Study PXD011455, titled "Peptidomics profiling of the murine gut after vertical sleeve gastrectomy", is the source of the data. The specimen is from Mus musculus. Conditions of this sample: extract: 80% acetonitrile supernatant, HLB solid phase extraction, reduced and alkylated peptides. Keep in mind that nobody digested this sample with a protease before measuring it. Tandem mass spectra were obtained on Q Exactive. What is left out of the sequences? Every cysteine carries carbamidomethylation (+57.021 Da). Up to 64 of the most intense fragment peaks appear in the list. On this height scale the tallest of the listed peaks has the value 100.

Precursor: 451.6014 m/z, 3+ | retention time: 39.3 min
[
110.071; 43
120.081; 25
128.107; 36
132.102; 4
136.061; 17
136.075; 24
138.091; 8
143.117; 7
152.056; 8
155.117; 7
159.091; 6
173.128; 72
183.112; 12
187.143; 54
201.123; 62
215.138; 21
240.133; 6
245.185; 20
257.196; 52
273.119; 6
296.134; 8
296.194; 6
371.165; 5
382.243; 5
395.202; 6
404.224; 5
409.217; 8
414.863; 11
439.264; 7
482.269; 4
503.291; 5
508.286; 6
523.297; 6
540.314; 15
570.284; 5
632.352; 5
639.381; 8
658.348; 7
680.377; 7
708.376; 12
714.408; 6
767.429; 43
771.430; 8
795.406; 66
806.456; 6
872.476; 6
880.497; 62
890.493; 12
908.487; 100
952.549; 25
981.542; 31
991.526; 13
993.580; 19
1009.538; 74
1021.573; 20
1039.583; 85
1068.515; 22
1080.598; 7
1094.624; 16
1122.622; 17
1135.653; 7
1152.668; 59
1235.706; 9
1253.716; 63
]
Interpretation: VTLSGQKVTGHIL (very high)
PTMs: none
Formula: C60H105N17O18
Monoisotopic mass: 1351.7823 Da
Precursor mass error: +0.0 ppm
Bond coverage: 10 of 12
Protein: Pancreatic triacylglycerol lipase (Pnlip, Q6P8U6)
Residues: 361-373
Protein's organism: Mus musculus
Measured neutral mass: 1351.782 Da
Interpreted peaks: {"110.071": "H immonium", "132.102": "y1", "173.128": "a2", "183.112": "b2-H2O", "201.123": "b2", "245.185": "y2", "273.119": "internal-SGQ", "296.134": "internal-TGH", "296.194": "b3-H2O", "382.243": "y3", "395.202": "internal-VTGH", "409.217": "internal-TGHI", "439.264": "y4", "540.314": "y5", "639.381": "y6", "714.408": "b7", "952.549": "y9", "1021.573": "y10-H2O", "1039.583": "y10", "1152.668": "y11", "1235.706": "y12-H2O", "1253.716": "y12"}